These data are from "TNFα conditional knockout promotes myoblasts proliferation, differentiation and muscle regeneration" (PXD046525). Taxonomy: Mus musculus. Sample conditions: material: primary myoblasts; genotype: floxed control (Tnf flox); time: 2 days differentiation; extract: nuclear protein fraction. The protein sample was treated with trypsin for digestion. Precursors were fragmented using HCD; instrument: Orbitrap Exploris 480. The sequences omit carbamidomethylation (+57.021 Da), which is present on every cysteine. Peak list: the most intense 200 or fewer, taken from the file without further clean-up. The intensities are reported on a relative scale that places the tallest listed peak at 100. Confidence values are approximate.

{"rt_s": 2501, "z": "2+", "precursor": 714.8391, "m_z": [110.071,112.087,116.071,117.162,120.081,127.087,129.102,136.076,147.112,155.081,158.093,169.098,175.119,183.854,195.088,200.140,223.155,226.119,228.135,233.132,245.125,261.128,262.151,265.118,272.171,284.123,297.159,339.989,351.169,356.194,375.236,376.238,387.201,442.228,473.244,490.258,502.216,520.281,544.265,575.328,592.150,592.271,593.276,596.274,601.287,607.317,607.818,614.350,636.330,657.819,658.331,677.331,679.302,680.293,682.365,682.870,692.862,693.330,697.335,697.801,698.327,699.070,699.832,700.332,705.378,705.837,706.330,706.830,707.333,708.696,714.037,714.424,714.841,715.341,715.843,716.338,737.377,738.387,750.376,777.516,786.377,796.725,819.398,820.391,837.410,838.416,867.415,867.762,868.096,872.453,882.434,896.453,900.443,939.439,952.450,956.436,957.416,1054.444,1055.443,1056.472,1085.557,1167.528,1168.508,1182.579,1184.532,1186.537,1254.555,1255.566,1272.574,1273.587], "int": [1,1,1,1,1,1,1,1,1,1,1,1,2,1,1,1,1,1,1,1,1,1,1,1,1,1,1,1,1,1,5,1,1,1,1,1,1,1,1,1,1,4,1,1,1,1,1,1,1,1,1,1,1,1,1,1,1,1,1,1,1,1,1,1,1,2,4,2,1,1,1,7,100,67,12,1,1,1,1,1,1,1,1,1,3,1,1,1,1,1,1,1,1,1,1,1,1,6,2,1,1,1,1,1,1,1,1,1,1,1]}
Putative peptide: NIQVDSPYDISR, carrying a sodium ion in place of a proton (+21.982 Da) at an undetermined site [90%]
Organism: Mus musculus; Observed mass: 1427.664 Da
Fragment ions: 175.12: y1 +R, 262.15: y2 +S, 375.24: y3 +I, 490.26: y4 +D, 750.38: y6 +PY, 837.41: y7 +S, 657.82: y11++, 228.14: b2 +NI, 356.19: b3 +Q, 592.27: b5 +VD(+21.98), 679.30: b6 +S, 1054.44: b9 +PYD, 1167.53: b10 +I, 1254.56: b11 +S, 158.09: y1-NH3, 245.13: y2-NH3, 819.40: y7-H2O, 820.39: y7-NH3, 1056.47: y9-NH3, 1184.53: y10-NH3, 200.14: a2, 705.84: precursor-H2O++, 706.33: precursor-NH3++, 714.84: precursor++, 112.09: immonium R-NH3, 136.08: immonium Y, 376.24: y3 isotope, 593.28: b5 isotope, 706.83: precursor-NH3++ isotope, 707.33: precursor-NH3++ 2nd isotope, 715.34: precursor++ isotope, 715.84: precursor++ 2nd isotope, 716.34: precursor++ 3rd isotope, 838.42: y7 isotope, 1055.44: b9 isotope, 1255.57: b11 isotope